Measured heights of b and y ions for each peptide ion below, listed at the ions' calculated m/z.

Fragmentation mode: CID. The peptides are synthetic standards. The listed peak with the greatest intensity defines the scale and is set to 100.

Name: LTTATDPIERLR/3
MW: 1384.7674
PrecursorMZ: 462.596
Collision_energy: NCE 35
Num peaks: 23
144.605 1 y2^2
175.119 1 y1
215.139 15 b2
222.656 1 y3^2
287.177 1 y4^2
288.203 1 y2
316.187 1 b3
343.719 1 y5^2
387.224 2 b4
449.759 4 y7^2
488.271 1 b5
500.283 15 y8^2
535.801 16 y9^2
573.347 1 y4
586.325 100 y10^2
603.298 2 b6
606.335 1 b11^2
636.849 15 y11^2
686.431 1 y5
700.351 1 b7
783.484 1 y6
813.435 1 b8
942.478 1 b9

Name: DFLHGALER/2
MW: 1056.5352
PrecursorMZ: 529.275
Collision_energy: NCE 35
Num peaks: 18
244.645 1 y4^2
257.126 1 b4^2
273.156 1 y5^2
285.637 1 b5^2
321.156 1 b6^2
376.187 4 b3
377.698 1 b7^2
398.227 1 y7^2
488.283 15 y4
513.246 27 b4
545.304 100 y5
570.267 6 b5
641.304 6 b6
682.363 79 y6
754.388 4 b7
795.447 16 y7
883.431 10 b8
942.516 1 y8

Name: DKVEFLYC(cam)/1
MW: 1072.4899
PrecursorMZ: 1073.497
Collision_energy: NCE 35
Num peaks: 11
342.112 4 y2
343.198 2 b3
455.196 2 y3
472.240 4 b4
602.264 5 y4
619.309 14 b5
731.307 4 y5
732.393 50 b6
830.375 3 y6
895.456 100 b7
958.470 14 y7

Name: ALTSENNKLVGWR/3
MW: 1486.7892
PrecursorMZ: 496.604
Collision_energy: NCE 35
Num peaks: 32
175.119 1 y1
181.103 1 y2^2
185.128 13 b2
209.614 1 y3^2
259.148 2 y4^2
286.176 5 b3
315.690 3 y5^2
361.198 3 y2
373.208 1 b4
379.737 1 y6^2
418.220 29 y3
429.719 40 b8^2
436.759 3 y7^2
486.261 15 b9^2
493.780 1 y8^2
502.251 1 b5
517.288 27 y4
535.796 10 b10^2
558.301 8 y9^2
564.306 1 b11^2
601.817 14 y10^2
616.294 1 b6
630.372 9 y5
652.341 100 y11^2
657.346 4 b12^2
708.883 1 y12^2
730.337 1 b7
758.467 1 y6
858.432 2 b8
971.516 3 b9
986.553 1 y8
1070.584 1 b10

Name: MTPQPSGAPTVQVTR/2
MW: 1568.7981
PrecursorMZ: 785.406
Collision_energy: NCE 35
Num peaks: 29
276.167 1 y2
330.148 1 b3
375.235 1 y3
436.253 1 y8^2
458.207 3 b4
503.294 1 y4
508.280 1 y10^2
555.260 1 b5
556.807 4 y11^2
602.362 1 y5
620.836 1 y12^2
642.292 1 b6
669.362 100 y13^2
699.313 1 b7
703.410 1 y6
719.886 3 y14^2
770.350 4 b8
800.462 8 y7
867.403 1 b9
871.500 1 y8
928.521 3 y9
968.451 1 b10
1015.553 1 y10
1067.519 1 b11
1112.606 38 y11
1195.578 1 b12
1240.664 1 y12
1294.646 1 b13
1337.717 1 y13

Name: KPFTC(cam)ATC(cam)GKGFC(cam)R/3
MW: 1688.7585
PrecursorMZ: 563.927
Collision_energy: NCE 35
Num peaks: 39
168.078 1 y2^2
175.119 2 y1
187.115 1 b3^2
226.155 3 b2
241.613 1 y3^2
270.123 1 y4^2
334.171 1 y5^2
335.150 2 y2
353.173 1 b6^2
362.682 2 y6^2
373.223 2 b3
403.697 2 b7^2
442.697 3 y7^2
474.271 3 b4
482.218 4 y3
493.221 4 y8^2
512.223 2 b9^2
528.739 5 y9^2
539.240 20 y4
576.270 1 b10^2
604.781 3 b11^2
608.755 7 y10^2
634.302 2 b5
659.279 21 y11^2
667.334 2 y5
678.315 2 b12^2
705.339 4 b6
724.356 8 y6
732.813 29 y12^2
758.331 3 b13^2
781.339 100 y13^2
806.387 2 b7
884.387 4 y7
966.417 2 b8
985.434 1 y8
1023.439 2 b9
1056.471 1 y9
1216.502 1 y10
1317.550 1 y11

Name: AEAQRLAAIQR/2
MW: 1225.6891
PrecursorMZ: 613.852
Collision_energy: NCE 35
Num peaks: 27
175.119 4 y1
201.087 2 b2
272.124 1 b3
303.178 4 y2
335.188 1 b6^2
336.214 1 y6^2
370.706 1 b7^2
400.183 1 b4
406.225 2 b8^2
414.264 3 y7^2
416.262 4 y3
462.767 2 b9^2
478.293 2 y8^2
487.299 9 y4
513.812 100 y9^2
556.284 7 b5
558.336 15 y5
578.333 3 y10^2
669.368 3 b6
671.420 18 y6
740.405 6 b7
811.442 11 b8
827.521 1 y7
924.526 16 b9
955.580 1 y8
1026.617 1 y9
1052.585 15 b10

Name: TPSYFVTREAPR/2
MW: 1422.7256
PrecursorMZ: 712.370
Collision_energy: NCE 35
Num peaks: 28
199.108 1 b2
272.172 17 y2
286.140 3 b3
343.209 97 y3
365.204 1 y6^2
449.203 4 b4
472.251 25 y4
476.748 2 b8^2
488.272 8 y8^2
541.269 3 b9^2
569.804 14 y9^2
576.788 7 b10^2
596.271 32 b5
613.320 42 y10^2
625.314 6 b11^2
628.353 5 y5
661.846 31 y11^2
695.340 30 b6
729.400 7 y6
796.388 1 b7
828.469 7 y7
952.489 12 b8
975.537 8 y8
1081.531 100 b9
1138.600 2 y9
1152.568 40 b10
1225.632 2 y10
1249.621 14 b11

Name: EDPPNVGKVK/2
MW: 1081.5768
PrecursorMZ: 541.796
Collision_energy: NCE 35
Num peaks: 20
245.077 1 b2
246.181 1 y2
322.708 1 y6^2
342.130 1 b3
371.235 1 y7^2
374.276 1 y3
419.761 100 y8^2
431.298 1 y4
439.182 1 b4
468.743 1 b9^2
477.274 2 y9^2
530.366 1 y5
553.225 1 b5
644.409 1 y6
652.294 1 b6
709.315 1 b7
741.462 1 y7
837.410 1 b8
838.515 2 y8
936.479 1 b9

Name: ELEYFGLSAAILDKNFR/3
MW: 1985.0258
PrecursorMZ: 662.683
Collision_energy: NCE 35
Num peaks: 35
218.619 1 y3^2
243.134 2 b2
282.666 1 y4^2
322.187 2 y2
340.180 1 y5^2
372.177 2 b3
396.722 1 y6^2
436.230 1 y3
453.264 1 y7^2
488.782 2 y8^2
524.301 5 y9^2
535.240 2 b4
564.325 2 y4
567.817 14 y10^2
624.359 8 y11^2
652.870 100 y12^2
679.352 1 y5
682.308 1 b5
726.404 97 y13^2
739.330 1 b6
792.436 1 y6
807.936 41 y14^2
852.414 1 b7
872.457 26 y15^2
905.520 1 y7
906.464 1 b16^2
928.999 2 y16^2
939.446 1 b8
976.557 1 y8
1010.483 1 b9
1047.595 1 y9
1081.520 1 b10
1134.627 1 y10
1194.604 1 b11
1451.801 1 y13

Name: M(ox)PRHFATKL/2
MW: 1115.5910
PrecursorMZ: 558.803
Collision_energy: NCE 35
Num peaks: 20
245.095 2 b2
260.197 9 y2
343.166 6 b5^2
361.245 9 y3
378.684 7 b6^2
401.197 2 b3
429.208 20 b7^2
432.282 5 y4
436.759 2 y7^2
485.285 15 y8^2
493.255 100 b8^2
538.255 11 b4
579.350 3 y5
685.324 12 b5
716.409 3 y6
756.361 36 b6
857.409 32 b7
872.510 1 y7
969.563 1 y8
985.504 1 b8

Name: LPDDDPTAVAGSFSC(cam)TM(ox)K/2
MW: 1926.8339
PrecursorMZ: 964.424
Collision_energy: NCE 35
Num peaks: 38
294.148 1 y2
326.171 2 b3
395.196 3 y3
441.198 11 b4
552.247 1 y10^2
555.227 6 y4
556.225 69 b5
638.289 1 y12^2
642.259 13 y5
653.278 1 b6
686.815 4 y13^2
744.329 1 y14^2
754.325 8 b7
789.327 16 y6
801.842 1 y15^2
825.362 18 b8
859.356 2 y16^2
876.359 25 y7
907.882 36 y17^2
924.431 48 b9
933.380 63 y8
995.468 15 b10
1004.418 100 y9
1052.490 4 b11
1103.486 43 y10
1139.521 4 b12
1174.523 19 y11
1275.571 5 y12
1286.590 5 b13
1372.624 98 y13
1373.622 56 b14
1487.651 13 y14
1533.653 2 b15
1602.677 4 y15
1634.700 1 b16
1717.704 4 y16
1781.736 1 b17
1814.757 1 y17

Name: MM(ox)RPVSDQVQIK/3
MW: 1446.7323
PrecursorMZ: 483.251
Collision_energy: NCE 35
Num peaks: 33
147.113 2 y1
218.096 1 b3^2
244.166 4 y4^2
260.197 7 y2
266.622 1 b4^2
279.083 3 b2
308.195 2 y5^2
316.156 12 b5^2
359.672 11 b6^2
365.708 3 y6^2
388.255 9 y3
409.224 13 y7^2
417.186 28 b7^2
435.184 5 b3
487.324 3 y4
507.285 4 y9^2
530.749 6 b9^2
532.237 1 b4
585.336 53 y10^2
594.779 12 b10^2
615.382 24 y5
631.305 11 b5
651.321 8 b11^2
658.853 100 y11^2
718.337 6 b6
730.409 13 y6
817.441 16 y7
833.364 4 b7
916.510 1 y8
961.423 2 b8
1013.563 1 y9
1060.491 1 b9
1188.550 1 b10

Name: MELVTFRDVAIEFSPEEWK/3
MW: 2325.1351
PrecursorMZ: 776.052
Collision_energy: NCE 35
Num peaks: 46
261.090 8 b2
296.142 3 y4^2
333.192 11 y2
344.669 3 y5^2
374.174 11 b3
388.185 3 y6^2
439.234 1 b7^2
461.719 9 y7^2
462.235 5 y3
473.243 9 b4
496.747 7 b8^2
526.240 7 y8^2
546.281 10 b9^2
574.291 7 b5
581.800 33 b10^2
582.782 21 y9^2
591.277 7 y4
618.301 11 y10^2
638.342 34 b11^2
688.330 82 y5
702.863 94 b12^2
721.359 11 b6
725.348 12 y12^2
803.399 8 y13^2
819.913 18 b14^2
868.440 4 b15^2
876.933 8 y14^2
877.460 16 b7
922.430 100 y7
927.457 44 y15^2
976.991 21 y16^2
992.487 9 b8
997.482 22 b17^2
1033.533 62 y17^2
1051.473 63 y8
1090.522 22 b18^2
1091.555 29 b9
1098.055 3 y18^2
1162.593 31 b10
1164.557 21 y9
1235.594 8 y10
1275.677 16 b11
1334.663 1 y11
1404.719 7 b12
1449.690 1 y12
1551.788 1 b13